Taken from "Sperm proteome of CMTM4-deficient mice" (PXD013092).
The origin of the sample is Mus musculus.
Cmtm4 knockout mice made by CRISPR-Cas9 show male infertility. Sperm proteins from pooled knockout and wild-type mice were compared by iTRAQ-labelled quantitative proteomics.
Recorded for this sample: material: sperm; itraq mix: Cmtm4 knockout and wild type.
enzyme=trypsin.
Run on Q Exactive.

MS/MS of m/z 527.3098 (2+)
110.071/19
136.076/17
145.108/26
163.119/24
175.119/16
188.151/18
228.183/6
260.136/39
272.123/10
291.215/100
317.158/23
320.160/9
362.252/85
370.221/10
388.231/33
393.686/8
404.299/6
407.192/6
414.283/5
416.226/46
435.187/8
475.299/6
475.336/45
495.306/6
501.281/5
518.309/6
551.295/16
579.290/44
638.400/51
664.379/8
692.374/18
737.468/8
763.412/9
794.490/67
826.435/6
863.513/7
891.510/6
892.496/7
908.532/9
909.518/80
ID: (+144.10)-N(+0.98)GVYLAK(+144.10) [99%]
Formula: C43[13C]6H80N10[15N]2O13; Calculated mass: 1052.6110 Da; Precursor error: -5.6 ppm; Intensity explained: 71%; Measured neutral mass: 1052.605 Da
Identified fragments: 291.215: y1+ | 362.252: y2+ | 794.490: y6+ | 638.400: y4+ | 416.226: b3+ | 475.336: y3+ | 579.290: b4+ | 260.136: b1+ | 388.231: a3+ | 145.108: cleaved tag | 317.158: b2+ | 692.374: b5+ | 136.076: immonium Y | 551.295: a4+ | 320.160: GVY internal | 763.412: b6+ | 737.468: y5+ | 664.379: a5+ | 518.309: precursor-H2O++